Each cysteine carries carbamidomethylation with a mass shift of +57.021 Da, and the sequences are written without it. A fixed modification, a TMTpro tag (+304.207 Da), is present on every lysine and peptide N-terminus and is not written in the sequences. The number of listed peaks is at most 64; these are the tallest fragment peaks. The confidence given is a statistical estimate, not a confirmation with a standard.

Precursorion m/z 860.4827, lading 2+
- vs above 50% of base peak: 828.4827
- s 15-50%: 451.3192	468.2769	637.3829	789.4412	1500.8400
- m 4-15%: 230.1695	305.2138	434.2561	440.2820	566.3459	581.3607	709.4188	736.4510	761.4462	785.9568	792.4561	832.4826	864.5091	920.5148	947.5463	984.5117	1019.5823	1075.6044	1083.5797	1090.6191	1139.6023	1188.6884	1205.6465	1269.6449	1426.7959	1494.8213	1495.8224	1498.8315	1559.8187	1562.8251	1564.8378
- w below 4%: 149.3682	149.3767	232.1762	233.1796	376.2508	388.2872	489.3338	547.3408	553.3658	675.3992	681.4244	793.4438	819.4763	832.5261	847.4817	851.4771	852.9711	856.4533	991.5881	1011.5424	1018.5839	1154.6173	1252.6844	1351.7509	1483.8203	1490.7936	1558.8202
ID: YLGAM[Oxidation]QVADK (prob. 99%)
Modified residues: oxidation on M5; Calculated mass: 1718.9522 Da; Error: -0.8 ppm; Matched intensity: 66%; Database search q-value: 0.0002; Protein: Beta-catenin-like protein 1 (CTNNBL1, Q8WYA6); Position in protein: 448-457; Protein's organism: Homo sapiens; Observed mass: 1718.951 Da; Order taken from the database: G3-A4
Marked peaks:
m/z 305.2138: cleaved tag
m/z 440.2820: a1
m/z 451.3192: y1
m/z 468.2769: b1
m/z 553.3658: a2
m/z 566.3459: y2
m/z 581.3607: b2
m/z 637.3829: y3
m/z 681.4244: a4
m/z 709.4188: b4
m/z 736.4510: y4
m/z 792.4561: b5-CH4SO
m/z 828.4827: parent-CH4SO++
m/z 847.4817: y5-NH3
m/z 851.4771: parent-H2O++
m/z 856.4533: b5
m/z 864.5091: y5
m/z 920.5148: b6-CH4SO
m/z 947.5463: y6-CH4SO
m/z 984.5117: b6
m/z 1011.5424: y6
m/z 1018.5839: y7-CH4SO
m/z 1019.5823: b7-CH4SO
m/z 1075.6044: y8-CH4SO
m/z 1083.5797: b7
m/z 1090.6191: b8-CH4SO
m/z 1139.6023: y8
m/z 1154.6173: b8
m/z 1188.6884: y9-CH4SO
m/z 1205.6465: b9-CH4SO
m/z 1252.6844: y9
m/z 1269.6449: b9

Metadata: Sample species: Homo sapiens. Conditions of this sample: strain: GSC456; material: glioblastoma stem cells; health: glioblastoma; fraction: 04. Proteolytic enzyme: trypsin. The mass spectrometer used was Orbitrap Fusion Lumos, with HCD as the fragmentation method.